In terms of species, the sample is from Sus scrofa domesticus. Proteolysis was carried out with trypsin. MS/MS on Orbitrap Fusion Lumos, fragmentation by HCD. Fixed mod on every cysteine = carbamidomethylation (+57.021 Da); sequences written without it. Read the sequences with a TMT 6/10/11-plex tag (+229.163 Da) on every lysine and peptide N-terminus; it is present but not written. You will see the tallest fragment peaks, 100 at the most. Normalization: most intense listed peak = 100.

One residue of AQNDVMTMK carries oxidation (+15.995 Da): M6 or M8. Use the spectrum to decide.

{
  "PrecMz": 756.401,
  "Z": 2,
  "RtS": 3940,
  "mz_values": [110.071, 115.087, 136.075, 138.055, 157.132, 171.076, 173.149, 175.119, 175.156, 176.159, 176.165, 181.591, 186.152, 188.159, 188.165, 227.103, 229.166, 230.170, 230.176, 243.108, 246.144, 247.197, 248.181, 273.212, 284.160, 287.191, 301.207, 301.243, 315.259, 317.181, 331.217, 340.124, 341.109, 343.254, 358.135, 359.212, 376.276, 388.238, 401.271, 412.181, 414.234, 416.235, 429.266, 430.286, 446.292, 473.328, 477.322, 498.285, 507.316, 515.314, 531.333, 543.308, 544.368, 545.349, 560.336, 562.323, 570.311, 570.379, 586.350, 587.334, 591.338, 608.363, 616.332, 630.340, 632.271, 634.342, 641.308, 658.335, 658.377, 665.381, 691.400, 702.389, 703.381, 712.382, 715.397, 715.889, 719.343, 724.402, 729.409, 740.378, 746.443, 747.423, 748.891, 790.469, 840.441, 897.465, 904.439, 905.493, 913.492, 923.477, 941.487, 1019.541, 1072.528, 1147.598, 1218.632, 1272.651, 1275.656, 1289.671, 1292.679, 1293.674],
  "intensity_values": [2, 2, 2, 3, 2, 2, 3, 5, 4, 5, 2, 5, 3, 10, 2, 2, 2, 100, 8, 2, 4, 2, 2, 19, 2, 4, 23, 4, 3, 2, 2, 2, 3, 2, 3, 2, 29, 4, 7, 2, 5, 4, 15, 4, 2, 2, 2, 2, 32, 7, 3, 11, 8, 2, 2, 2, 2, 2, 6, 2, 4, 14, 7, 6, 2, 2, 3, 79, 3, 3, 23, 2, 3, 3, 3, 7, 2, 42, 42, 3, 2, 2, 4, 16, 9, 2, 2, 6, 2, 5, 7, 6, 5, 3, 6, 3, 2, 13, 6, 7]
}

Localization to M6 is in line with y2 at 507.316, y3 at 608.363 and b6 at 904.439; localization to M8 is not. It is on M6, making the peptide AQNDVM[Oxidation]TMK.

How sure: very high, 99%
Fragment assignments: {"376.276": "y1", "507.316": "y2", "608.363": "y3", "301.207": "b1", "429.266": "b2", "543.308": "b3", "658.335": "b4", "904.439": "b6", "591.338": "y3-NH3", "691.400": "y4-CH4SO", "790.469": "y5-CH4SO", "905.493": "y6-CH4SO", "1019.541": "y7-CH4SO", "1147.598": "y8-CH4SO", "641.308": "b4-NH3", "740.378": "b5-NH3", "840.441": "b6-CH4SO", "941.487": "b7-CH4SO", "1072.528": "b8-CH4SO", "273.212": "a1", "401.271": "a2", "515.314": "a3", "630.340": "a4", "724.402": "p-CH4SO^2", "358.135": "int QND", "230.170": "tag ion"}